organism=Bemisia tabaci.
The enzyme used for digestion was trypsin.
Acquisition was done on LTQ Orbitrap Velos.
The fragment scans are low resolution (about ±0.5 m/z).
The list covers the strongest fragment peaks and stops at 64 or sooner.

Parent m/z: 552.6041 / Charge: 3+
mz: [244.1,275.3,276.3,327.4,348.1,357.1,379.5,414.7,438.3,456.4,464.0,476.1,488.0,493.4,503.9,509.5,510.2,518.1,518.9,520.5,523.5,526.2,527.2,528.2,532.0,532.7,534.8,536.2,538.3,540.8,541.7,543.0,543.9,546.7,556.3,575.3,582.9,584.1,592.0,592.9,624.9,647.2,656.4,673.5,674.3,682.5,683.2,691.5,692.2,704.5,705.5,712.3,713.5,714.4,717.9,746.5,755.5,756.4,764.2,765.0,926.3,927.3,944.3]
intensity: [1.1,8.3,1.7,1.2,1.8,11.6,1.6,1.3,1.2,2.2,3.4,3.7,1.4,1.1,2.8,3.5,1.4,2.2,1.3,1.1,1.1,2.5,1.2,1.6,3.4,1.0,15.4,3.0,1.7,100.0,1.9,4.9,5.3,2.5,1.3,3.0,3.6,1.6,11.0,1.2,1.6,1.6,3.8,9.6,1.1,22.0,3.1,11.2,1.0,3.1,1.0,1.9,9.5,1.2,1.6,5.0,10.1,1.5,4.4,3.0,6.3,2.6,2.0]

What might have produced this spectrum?
#1 ETNEAGKVDHGKDAGK, 0.99

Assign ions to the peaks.
y(3) = 275.3, y(5) = 518.1, y(6) = 575.3, y(12)++ = 592.0, y(13)++ = 656.4, y(14)++ = 713.5, y(15)++ = 764.2, b(10)++ = 540.8, b(13)++ = 691.5, b(15)++ = 755.5, y(12)-H2O++ = 582.9, b(13)-H2O++ = 682.5, b(15)-H2O++ = 746.5, parent-H2O+++ = 546.7

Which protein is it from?
Uncharacterized protein (BEMITA_LOCUS13381, A0A9P0AMR4), residues 70 to 85.

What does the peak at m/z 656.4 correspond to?
m/z 656.4 is labelled y(13)++, which refers to the last 13 residues (EAGKVDHGKDAGK), charge 2+.

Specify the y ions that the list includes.
y3, y5, y6, y12, y13, y14 and y15.